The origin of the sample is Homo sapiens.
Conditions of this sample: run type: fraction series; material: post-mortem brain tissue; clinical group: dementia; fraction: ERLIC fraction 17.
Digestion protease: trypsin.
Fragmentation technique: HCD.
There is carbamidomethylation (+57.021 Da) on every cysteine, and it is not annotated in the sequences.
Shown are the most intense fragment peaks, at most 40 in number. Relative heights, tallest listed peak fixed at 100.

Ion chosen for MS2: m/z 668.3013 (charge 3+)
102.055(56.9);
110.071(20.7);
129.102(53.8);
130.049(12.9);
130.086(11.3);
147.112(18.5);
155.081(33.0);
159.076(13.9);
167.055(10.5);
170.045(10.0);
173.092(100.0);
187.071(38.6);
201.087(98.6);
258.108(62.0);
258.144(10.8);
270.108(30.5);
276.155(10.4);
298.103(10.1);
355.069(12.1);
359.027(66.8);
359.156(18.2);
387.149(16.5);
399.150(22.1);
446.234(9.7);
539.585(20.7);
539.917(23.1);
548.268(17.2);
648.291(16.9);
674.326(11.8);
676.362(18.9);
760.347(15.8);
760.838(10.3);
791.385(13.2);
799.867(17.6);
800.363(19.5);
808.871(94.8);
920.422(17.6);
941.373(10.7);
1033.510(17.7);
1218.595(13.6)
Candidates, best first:
1. AEGEPGDEGQLEDKGSQEK - 99%
Molecular formula: C80H127N23O37 | Mass error: +2.9 ppm | Share of listed intensity explained: 78% | Bonds covered: 13 of 18 | Protein's organism: Homo sapiens | Precursor neutral mass: 2001.882 Da | Order taken from the database: A1-E2, G6-D7, G9-Q10, G15-Q17
Ions assigned: 102.06 is immonium E; 129.10 is y1-H2O; 130.09 is y1-NH3; 147.11 is y1; 155.08 is PG internal; 159.08 is EG-CO internal; 173.09 is a2; 187.07 is EG internal; 201.09 is b2; 258.11 is b3; 258.14 is y2-H2O; 270.11 is PGD internal; 276.16 is y2; 359.16 is a4; 387.15 is b4; 399.15 is EPGD internal; 548.27 is y5; 674.33 is y12^2; 676.36 is y6; 760.35 is y14^2; 791.39 is y7; 799.87 is y15-H2O^2; 800.36 is y15-NH3^2; 808.87 is y15^2; 920.42 is y8; 1033.51 is y9; 1218.60 is y11